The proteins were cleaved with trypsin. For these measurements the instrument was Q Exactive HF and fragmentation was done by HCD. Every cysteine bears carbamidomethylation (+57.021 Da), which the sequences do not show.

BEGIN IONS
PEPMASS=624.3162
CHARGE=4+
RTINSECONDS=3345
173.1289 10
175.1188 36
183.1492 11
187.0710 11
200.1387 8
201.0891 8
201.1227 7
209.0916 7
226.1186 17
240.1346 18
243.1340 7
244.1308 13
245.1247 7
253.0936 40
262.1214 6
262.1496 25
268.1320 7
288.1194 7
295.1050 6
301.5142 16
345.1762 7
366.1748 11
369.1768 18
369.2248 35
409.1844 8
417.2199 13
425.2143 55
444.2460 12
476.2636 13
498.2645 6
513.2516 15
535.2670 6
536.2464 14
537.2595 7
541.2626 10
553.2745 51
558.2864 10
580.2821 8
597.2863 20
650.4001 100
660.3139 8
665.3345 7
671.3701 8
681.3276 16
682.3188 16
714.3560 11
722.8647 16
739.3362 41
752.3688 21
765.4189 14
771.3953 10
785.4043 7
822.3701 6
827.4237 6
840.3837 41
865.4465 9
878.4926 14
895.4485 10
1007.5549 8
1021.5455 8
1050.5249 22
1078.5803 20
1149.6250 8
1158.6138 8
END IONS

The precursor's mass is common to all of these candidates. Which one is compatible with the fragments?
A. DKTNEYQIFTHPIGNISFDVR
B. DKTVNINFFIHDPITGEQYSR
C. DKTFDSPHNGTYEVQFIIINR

DKTVNINFFIHDPITGEQYSR (B). Matched ions (b and y): 3 for A, 16 for B and 3 for C.

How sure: confident
Assigned peaks:
mz,ion
425.2143,y3+
553.2745,y4+
739.3362,y6+
840.3837,y7+
253.0936,internal-HD
175.1188,y1+
262.1496,y2+
1050.5249,y9+
226.1186,b2-H2O+
722.8647,b12++
682.3188,y5+
536.2464,y4-NH3+
244.1308,b2+
444.2460,b4+
187.0710,internal-GE
714.3560,b12-NH3++
366.1748,internal-IHD
173.1289,internal-TV-CO
541.2626,b5-NH3+
558.2864,b5+
771.3953,b13++
671.3701,b6+
409.1844,internal-NFF
268.1320,y4-H2O++
345.1762,b3+
201.1227,internal-TV
245.1247,y2-NH3+
288.1194,internal-TGE
785.4043,b7+
535.2670,y4-H2O+
822.3701,y7-H2O+